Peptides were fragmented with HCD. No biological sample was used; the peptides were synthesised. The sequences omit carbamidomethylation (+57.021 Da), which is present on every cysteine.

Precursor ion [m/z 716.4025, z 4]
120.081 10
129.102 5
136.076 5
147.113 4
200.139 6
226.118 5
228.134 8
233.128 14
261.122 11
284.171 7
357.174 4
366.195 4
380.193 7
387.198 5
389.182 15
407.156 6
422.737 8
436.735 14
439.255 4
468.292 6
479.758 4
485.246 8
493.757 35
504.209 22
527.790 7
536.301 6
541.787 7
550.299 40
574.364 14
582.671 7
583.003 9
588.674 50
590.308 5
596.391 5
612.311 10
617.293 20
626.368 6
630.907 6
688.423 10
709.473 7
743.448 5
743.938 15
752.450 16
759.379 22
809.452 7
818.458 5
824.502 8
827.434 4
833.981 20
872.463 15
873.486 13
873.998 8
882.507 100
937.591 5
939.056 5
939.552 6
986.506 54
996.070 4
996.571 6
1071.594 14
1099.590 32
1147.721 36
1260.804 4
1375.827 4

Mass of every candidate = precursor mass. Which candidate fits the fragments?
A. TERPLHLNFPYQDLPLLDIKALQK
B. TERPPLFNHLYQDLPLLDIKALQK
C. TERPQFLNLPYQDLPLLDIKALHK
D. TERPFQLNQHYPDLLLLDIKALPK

C. Series b and y, matched ions: 2 for A, 2 for B, 30 for C and 11 for D.

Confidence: 99%
Fragment annotation: 882.507 (y15²⁺); 986.506 (b8); 588.674 (y15³⁺); 550.299 (b9²⁺); 1147.721 (y10); 493.757 (b8²⁺); 1099.590 (b9); 504.209 (int PYQD); 759.379 (b6); 617.293 (int PYQDL); 833.981 (y14²⁺); 752.450 (y13²⁺); 743.938 (y13-NH3²⁺); 389.182 (int PYQ); 872.463 (b7); 436.735 (b7²⁺); 233.128 (int PY-CO); 1071.594 (a9); 574.364 (y10²⁺); 261.122 (int PY); 120.081 (F immonium); 612.311 (b5); 688.423 (y12²⁺); 824.502 (y7); 873.998 (y15-NH3²⁺); 485.246 (b8-NH3²⁺); 228.134 (int LN); 284.171 (y2); 380.193 (b6²⁺); 709.473 (y6); 541.787 (b9-NH3²⁺); 630.907 (y11²⁺); 939.552 (y16²⁺ isotope); 626.368 (y16³⁺); 996.571 (y17²⁺ isotope); 468.292 (y4); 200.139 (int KA); 407.156 (int YQD); 387.198 (b3); 590.308 (b10-NH3²⁺); 743.448 (y13-H2O²⁺); 596.391 (y5); 129.102 (y1-H2O); 226.118 (int PQ); 136.076 (Y immonium); 939.056 (y16²⁺); 937.591 (y8); 1260.804 (y11); 147.113 (y1); 1375.827 (y12); 996.070 (y17²⁺); 439.255 (int DLPL)